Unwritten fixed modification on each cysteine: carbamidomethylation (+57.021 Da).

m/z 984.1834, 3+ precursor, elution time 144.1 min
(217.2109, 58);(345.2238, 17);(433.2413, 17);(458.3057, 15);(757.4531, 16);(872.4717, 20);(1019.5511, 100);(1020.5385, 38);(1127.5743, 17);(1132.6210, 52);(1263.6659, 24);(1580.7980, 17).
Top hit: IGYVLQNPNQMISQTMIFDEVALGLR (prob. 90%)
Precursor error: +6.5 ppm; Matched intensity: 71%; Bonds covered: 9 of 25; Source protein: Putative ABC transporter ATP-binding protein SMU_1934c (sdcBA, Q93D97); Precursor neutral mass: 2949.528 Da; Residues the ladder does not order: I1-V4, L5-Q10, M11-T15, E20-A22, G24-R26
Fragment annotation: {"1019.55": "y9", "1132.62": "y10", "1263.67": "y11", "872.47": "y8", "433.24": "b4", "345.22": "y3", "1127.57": "b10", "757.45": "y7", "458.31": "y4"}

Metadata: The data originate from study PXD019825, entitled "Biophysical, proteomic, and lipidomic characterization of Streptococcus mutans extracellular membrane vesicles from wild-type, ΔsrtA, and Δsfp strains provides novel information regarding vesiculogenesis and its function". The sample under study is from Streptococcus mutans serotype C. Recorded for this sample: material: cytoplasmic membrane; medium: Terleckyj defined medium; genotype: srtA deletion. The digesting enzyme was trypsin. Measured on Q Exactive HF.